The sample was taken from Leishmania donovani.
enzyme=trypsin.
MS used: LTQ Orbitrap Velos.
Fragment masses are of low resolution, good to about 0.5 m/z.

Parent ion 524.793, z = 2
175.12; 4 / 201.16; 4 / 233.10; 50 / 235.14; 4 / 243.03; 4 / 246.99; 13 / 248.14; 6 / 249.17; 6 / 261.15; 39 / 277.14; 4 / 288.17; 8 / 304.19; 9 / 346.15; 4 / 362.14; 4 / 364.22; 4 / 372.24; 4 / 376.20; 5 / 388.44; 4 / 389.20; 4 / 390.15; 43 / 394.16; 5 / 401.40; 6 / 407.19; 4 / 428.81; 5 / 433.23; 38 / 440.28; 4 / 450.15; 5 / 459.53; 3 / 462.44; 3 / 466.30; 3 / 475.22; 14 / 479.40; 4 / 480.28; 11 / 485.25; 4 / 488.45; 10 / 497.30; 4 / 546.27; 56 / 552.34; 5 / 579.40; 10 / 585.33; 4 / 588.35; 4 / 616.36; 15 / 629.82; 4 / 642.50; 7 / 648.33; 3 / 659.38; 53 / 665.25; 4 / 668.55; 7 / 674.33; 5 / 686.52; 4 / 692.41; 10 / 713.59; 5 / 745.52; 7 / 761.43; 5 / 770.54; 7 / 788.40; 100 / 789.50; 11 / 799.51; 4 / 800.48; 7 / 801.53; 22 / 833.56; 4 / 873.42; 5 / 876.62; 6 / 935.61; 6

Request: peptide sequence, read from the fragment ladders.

From precursor m/z 524.793 and charge 2+, the neutral mass comes to 1047.571 Da.

y ions in order from the C-terminus, measured from water plus a proton (19.018):
y1 175.12: +156.10 = R
y2 304.19: +129.07 = E
y3 433.23: +129.04 = E
y4 546.27: +113.04 = L/I
y5 659.38: +113.11 = L/I
y6 788.40: +129.02 = E
Gap from the last y ion to MH+: 260.18 = a gap consistent with E + M, or F + L/I, or L/I + M(+15.99), or P + Y

b ions read from the N-terminal end; the starting point is a proton (1.007):
b2 261.15: +260.14 = a gap consistent with E + M, or F + L/I, or L/I + M(+15.99), or P + Y
b3 390.15: +129.00 = E
b5 616.36: +226.21 = a gap consistent with E + P, or L/I + L/I
b6 745.52: +129.16 = E
Between the last b ion and the whole peptide (MH+ - H2O): 285.05 = a gap consistent with E + R, or V + W

So far the sequence reads [260.14 Da]ELLEER, with masses in place of the unread parts. L = Leu or Ile.

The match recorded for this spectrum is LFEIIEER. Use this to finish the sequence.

LF weighs 260.152, for the gap of 260.14.
Its calculated mass is 1047.560 Da, and the precursor gives 1047.571.

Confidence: confident
Ions assigned: 175.12 (y1), 233.10 (a2), 261.15 (b2), 304.19 (y2), 362.14 (a3), 372.24 (b3-H2O), 390.15 (b3), 433.23 (y3), 475.22 (a4), 485.25 (b4-H2O), 546.27 (y4), 588.35 (a5), 616.36 (b5), 659.38 (y5), 745.52 (b6), 788.40 (y6), 789.50 (y6 13C)